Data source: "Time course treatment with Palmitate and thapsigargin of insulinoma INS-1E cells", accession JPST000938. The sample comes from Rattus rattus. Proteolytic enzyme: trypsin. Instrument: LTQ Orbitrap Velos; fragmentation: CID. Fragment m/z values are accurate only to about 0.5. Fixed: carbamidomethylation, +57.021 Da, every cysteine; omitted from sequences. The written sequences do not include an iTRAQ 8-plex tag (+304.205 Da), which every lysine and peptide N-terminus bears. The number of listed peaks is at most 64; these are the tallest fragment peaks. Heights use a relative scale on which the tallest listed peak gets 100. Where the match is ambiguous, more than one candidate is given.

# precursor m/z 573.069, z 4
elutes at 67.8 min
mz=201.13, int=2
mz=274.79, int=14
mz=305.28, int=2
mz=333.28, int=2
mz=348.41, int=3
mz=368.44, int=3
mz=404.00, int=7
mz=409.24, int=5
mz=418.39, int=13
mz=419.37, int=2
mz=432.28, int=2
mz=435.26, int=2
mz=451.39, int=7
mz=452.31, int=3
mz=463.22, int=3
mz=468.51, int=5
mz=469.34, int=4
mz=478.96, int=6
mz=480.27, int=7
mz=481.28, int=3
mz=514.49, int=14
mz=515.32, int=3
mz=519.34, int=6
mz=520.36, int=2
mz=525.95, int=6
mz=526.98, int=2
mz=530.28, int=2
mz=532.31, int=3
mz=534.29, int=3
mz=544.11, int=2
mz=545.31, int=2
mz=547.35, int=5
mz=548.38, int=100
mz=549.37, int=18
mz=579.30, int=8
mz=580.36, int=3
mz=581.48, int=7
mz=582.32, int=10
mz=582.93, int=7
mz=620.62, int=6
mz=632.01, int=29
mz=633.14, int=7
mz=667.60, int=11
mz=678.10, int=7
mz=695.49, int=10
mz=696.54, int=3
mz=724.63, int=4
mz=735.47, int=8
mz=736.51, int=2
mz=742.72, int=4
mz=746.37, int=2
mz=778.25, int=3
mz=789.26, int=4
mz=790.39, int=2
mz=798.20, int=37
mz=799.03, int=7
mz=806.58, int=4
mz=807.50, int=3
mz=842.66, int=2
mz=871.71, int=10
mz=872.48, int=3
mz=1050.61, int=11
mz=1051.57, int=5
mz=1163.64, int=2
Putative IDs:
#1 ITSEAEDLVANFFPK, probability 0.99
Modified residues: only the fixed ones
Calculated monoisotopic mass: 2288.2514 Da
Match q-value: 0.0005
Assignments: y2 548.38, b12^2+ 798.20, b9^2+ 632.01, y2 13C 549.37, y2^2+ 274.79, y6^2+ 514.49, b1 418.39, b10^2+ 667.60, b7 1050.61, b13^2+ 871.71, b8^2+ 582.32, y3 695.49, b4 735.47, y1 451.39, y9^2+ 678.10, y8^2+ 620.62, b2 519.34, b7^2+ 525.95, y5^2+ 478.96, b7 13C 1051.57, b5 806.58, y1 13C 452.31, y3^2+ 348.41, y3 13C 696.54, b2 13C 520.36, b8 1163.64, b4 13C 736.51, b1 13C 419.37